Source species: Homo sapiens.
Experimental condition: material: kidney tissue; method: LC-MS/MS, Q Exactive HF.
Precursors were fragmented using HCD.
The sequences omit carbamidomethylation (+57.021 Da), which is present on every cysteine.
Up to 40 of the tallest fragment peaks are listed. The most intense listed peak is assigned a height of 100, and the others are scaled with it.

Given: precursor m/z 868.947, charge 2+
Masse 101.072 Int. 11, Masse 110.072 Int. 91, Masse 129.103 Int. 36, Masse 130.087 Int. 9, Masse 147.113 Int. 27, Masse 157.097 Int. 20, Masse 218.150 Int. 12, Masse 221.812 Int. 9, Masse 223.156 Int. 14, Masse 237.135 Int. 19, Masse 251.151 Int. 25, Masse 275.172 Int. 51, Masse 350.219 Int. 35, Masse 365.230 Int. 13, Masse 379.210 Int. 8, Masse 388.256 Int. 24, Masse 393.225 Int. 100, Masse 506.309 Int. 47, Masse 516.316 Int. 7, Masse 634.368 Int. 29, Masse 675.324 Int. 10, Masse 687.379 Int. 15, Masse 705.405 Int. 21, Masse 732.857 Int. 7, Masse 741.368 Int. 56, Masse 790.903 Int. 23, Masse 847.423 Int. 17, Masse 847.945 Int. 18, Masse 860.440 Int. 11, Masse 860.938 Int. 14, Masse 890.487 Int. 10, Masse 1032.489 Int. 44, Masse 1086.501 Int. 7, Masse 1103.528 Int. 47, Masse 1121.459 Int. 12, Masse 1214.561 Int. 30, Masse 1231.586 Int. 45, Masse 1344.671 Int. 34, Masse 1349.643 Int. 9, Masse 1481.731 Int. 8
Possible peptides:
1. [+43.0058]-IVHIQAGQCGNQIGAK (confidence 50%)
2. [+43.0058]-IVHLQAGQCGNQIGAK (confidence 50%)
Observed mass: 1735.879 Da
Matched peaks, taking the likeliest candidate:
* 147.113 = y1
* 218.150 = y2
* 275.172 = y3
* 388.256 = y4
* 516.316 = y5
* 687.379 = y7
* 1032.489 = y10
* 1103.528 = y11
* 1231.586 = y12
* 1344.671 = y13
* 1481.731 = y14
* 741.368 = y14(2+)
* 790.903 = y15(2+)
* 157.097 = b1
* 393.225 = b3
* 506.309 = b4
* 634.368 = b5
* 705.405 = b6
* 890.487 = b8
* 1349.643 = b12
* 675.324 = b12(2+)
* 130.087 = y1-17
* 1086.501 = y11-17
* 1214.561 = y12-17
* 732.857 = y14-17(2+)
* 129.103 = a1
* 365.230 = a3
* 860.440 = p-17(2+)
* 223.156 = internal-HI-28
* 237.135 = internal-VH
* 251.151 = internal-HI
* 350.219 = internal-VHI
* 379.210 = internal-HIQ
* 101.072 = Q immonium
* 110.072 = H immonium
* 860.938 = p-17(2+) iso1